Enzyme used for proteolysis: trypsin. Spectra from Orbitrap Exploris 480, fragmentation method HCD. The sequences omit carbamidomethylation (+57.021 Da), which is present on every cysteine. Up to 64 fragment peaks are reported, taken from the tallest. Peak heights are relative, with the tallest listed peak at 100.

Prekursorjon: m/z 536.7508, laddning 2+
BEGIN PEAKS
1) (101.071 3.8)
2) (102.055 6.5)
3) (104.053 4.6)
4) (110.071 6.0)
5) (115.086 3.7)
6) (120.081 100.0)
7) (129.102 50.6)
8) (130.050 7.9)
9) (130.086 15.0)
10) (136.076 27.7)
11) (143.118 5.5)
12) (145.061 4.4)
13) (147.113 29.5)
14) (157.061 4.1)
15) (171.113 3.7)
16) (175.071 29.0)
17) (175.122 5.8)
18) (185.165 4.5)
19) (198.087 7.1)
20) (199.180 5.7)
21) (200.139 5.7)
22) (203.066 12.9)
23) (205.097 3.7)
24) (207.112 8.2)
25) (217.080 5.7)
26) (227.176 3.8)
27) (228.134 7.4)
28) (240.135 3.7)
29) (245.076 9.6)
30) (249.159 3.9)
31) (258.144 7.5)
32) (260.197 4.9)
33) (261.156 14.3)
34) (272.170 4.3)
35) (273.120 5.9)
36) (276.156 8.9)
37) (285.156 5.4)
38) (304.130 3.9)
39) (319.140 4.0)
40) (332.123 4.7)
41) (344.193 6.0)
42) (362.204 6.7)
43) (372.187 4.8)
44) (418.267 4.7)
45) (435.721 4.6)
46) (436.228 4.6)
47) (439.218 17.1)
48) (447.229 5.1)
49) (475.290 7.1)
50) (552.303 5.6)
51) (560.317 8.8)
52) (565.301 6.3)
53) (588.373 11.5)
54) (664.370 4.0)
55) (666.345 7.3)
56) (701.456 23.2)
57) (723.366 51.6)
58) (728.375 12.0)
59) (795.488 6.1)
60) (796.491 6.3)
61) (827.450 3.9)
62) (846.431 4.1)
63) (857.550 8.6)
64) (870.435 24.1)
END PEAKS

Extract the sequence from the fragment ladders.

Given a precursor m/z of 536.7508 and a charge of 2+, the neutral mass equals 1071.487 Da.

Series: y; read from: C-terminus; start: water plus a proton (19.018):
y1 147.113: +128.095 = K
y2 276.156: +129.043 = E
y3 439.218: +163.062 = Y
y4 552.303: +113.085 = L/I
y5 666.345: +114.042 = N
y6 723.366: +57.021 = G
y7 870.435: +147.069 = F
Step from the final y ion to the whole peptide (MH+): 202.06 = a gap that may be A + M, or D + S (this step gives no order)

These singly charged ions give only part of the sequence: [202.06]FGNLYEK. Each L may be isoleucine.

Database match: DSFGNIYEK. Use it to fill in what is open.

DS accounts for the 202.06 gap (calc. 202.059).
Its calculated mass is 1071.487 Da, and the precursor gives 1071.487.

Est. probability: 99%
Peak labels:
immonium E: 102.055
immonium F: 120.081
y1-H2O: 129.102
y1-NH3: 130.086
immonium Y: 136.076
y1: 147.113
a2: 175.071
int. NI-CO: 200.139
b2: 203.066
int. FG: 205.097
int. NI: 228.134
y2-H2O: 258.144
y2: 276.156
int. GNI: 285.156
int. FGN: 319.140
b3-H2O: 332.123
y7^2: 435.721
y3: 439.218
y4: 552.303
y5: 666.345
y6: 723.366
y7: 870.435